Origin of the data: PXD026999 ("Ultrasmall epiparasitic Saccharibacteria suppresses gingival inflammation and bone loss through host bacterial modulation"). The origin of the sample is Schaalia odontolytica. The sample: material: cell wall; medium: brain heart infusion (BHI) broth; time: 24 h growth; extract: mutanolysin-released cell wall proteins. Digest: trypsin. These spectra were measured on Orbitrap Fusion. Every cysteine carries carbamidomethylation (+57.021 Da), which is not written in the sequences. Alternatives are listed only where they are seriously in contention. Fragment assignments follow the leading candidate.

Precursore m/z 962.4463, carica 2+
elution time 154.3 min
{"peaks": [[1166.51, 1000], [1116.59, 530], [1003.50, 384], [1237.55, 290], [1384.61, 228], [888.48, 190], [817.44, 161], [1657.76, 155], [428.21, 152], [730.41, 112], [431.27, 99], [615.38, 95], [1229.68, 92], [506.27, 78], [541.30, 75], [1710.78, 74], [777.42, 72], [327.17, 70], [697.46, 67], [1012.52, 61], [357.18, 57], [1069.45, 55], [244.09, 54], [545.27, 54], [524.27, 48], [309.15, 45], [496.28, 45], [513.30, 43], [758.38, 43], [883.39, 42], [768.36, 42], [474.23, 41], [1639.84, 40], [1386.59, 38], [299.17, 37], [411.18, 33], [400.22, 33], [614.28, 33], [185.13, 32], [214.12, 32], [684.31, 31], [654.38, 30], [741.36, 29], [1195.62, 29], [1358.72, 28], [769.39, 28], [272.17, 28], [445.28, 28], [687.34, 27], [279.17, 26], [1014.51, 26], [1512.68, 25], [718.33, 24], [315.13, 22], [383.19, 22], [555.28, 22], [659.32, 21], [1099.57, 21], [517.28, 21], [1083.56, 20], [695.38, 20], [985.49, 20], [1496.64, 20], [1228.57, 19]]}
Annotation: b2 (214.12); y2 (272.17); internal PTQ-18 (309.15); internal PTQ (327.17); internal PTQF (474.23); y4 (506.27); internal PTQFA (545.27); b6 (687.34); b7-17 (741.36); b7 (758.38); y6 (768.36); y7 (883.39); y9 (1069.45); y10 (1166.51); y11 (1237.55); y12 (1384.61); y13 (1512.68); y15 (1710.78)
Suggested sequence: VNPTQFAPGEDFDAYPR
Certainty: very high
Not ruled out: none close
Modified residues: none; Molecular formula: C87H122N22O28; Calculated mass: 1922.8799 Da; Precursor error: -1.0 ppm; Explained intensity: 41%; Bonds covered: 10 of 16; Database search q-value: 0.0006; From protein: Pantothenate synthetase (panC, A0A857A7G9); Residues: 58-74